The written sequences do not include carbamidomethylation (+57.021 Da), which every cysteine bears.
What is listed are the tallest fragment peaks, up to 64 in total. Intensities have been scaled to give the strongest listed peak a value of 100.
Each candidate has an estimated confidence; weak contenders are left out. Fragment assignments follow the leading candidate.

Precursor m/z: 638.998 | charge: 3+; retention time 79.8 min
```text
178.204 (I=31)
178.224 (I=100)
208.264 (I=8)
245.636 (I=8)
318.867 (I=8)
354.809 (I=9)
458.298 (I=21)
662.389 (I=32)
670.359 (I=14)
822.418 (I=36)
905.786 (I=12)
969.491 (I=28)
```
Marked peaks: y4 (458.298), y6 (662.389), y7 (822.418), y8 (969.491), b5 (670.359)
Potential peptides: {"IDQK(gg)ALYFCGFPTLK": 0.90}
Modifications: a diglycine remnant of ubiquitin on K4
Chemical formula: C89H135N21O24S
Intensity explained: 43%
Bond coverage: 5 of 14
Taxon: Homo sapiens
Order not fixed by the main ion series: I1-A5, L6-Y7, G10-F11, P12-K15

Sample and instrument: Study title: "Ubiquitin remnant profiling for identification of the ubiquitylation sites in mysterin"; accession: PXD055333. The sample was obtained from Homo sapiens. Experimental condition: strain: HEK293T; material: cells; extract: K-ε-GG ubiquitin remnant peptide enrichment. Enzymatic digestion was performed using trypsin. MS2 spectra: HCD, acquired on Orbitrap Fusion Lumos.